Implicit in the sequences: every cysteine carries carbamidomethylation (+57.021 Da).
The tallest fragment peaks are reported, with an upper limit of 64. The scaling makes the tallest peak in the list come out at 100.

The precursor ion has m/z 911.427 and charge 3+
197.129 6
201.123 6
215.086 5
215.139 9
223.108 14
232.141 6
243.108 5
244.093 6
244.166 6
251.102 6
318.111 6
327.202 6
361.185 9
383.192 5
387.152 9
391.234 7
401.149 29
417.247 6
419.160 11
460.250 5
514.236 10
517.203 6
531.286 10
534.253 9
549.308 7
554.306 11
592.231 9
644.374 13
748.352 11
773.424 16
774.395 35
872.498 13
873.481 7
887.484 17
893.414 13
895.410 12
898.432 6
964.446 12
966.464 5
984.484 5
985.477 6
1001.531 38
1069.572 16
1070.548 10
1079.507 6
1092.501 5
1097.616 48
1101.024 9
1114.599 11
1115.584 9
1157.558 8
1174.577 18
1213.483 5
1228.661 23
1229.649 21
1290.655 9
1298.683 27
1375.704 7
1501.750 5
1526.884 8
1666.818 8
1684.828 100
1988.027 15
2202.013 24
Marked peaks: 197.129 is internal TI-H2O, 201.123 is internal IS, 215.139 is internal TI, 244.093 is internal NE, 318.111 is b3, 387.152 is internal PSSD, 401.149 is b4-H2O, 417.247 is y3, 419.160 is b4, 514.236 is b5-H2O, 517.203 is internal SWNE, 549.308 is y9++, 554.306 is y4, 774.395 is y6, 887.484 is y7, 898.432 is y17-H2O++, 1092.501 is y20-NH3++, 1097.616 is y9, 1101.024 is y20++, 1157.558 is y21++, 1298.683 is y12, 1666.818 is y16-H2O, 1684.828 is y16
Plausible peptides:
  DAMTISWNEPSSDGGSPILGYHIER: fairly high, 90%
PTMs: none
Formula: C118H178N32O41S
Monoisotopic mass: 2731.2548 Da
Intensity explained: 47%
Backbone bonds with an ion: 10 of 24
Protein's organism: Danio rerio
Measured neutral mass: 2731.259 Da

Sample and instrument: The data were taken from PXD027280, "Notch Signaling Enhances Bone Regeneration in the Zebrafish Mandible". This sample is of Danio rerio origin. Sample details: material: regenerating mandible tissue. enzyme=trypsin. The data come from Q Exactive HF. Fragment m/z values are singly charged equivalents where a charge could be assigned, and as recorded otherwise.